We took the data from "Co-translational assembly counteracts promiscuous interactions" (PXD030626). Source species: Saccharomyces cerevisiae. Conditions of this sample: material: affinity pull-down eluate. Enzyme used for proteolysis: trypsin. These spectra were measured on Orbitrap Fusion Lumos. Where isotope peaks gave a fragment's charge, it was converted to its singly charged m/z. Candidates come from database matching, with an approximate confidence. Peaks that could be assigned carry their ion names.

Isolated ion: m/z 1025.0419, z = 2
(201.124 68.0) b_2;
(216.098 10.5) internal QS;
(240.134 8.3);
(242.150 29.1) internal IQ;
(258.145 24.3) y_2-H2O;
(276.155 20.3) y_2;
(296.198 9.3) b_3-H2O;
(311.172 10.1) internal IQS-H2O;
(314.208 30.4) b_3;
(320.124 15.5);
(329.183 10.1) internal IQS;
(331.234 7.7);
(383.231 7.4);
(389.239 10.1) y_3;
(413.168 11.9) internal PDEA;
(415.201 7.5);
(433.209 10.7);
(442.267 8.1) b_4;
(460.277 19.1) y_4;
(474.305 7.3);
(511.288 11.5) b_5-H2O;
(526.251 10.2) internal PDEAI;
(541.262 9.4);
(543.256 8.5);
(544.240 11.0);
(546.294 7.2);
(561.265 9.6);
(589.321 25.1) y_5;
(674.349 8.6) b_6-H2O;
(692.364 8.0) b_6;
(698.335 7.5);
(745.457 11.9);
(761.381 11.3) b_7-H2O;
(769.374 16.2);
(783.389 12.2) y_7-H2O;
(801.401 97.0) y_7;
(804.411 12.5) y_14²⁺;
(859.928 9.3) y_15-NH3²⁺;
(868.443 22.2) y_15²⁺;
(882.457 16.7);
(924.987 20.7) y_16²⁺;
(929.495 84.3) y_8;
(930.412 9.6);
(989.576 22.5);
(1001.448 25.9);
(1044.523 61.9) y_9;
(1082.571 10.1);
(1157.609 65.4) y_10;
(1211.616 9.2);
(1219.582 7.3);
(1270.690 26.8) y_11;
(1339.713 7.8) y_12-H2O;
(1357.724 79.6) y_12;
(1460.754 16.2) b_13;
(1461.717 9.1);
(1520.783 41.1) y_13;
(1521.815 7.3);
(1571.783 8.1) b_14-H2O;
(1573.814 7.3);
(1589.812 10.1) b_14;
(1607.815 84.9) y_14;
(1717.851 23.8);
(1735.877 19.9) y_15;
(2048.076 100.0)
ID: SLIQSYSLLDKPDEAIEK
How sure: 0.99
Modifications: none | Calculated monoisotopic mass: 2048.0678 Da | Intensity explained: 72% | Bond coverage: 14 of 17 | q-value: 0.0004 | Protein: Fatty acid synthase subunit beta (FAS1, P07149) | Protein positions: 965-982 | Order not fixed by the main ion series: S1-L2, P12-D13, E17-K18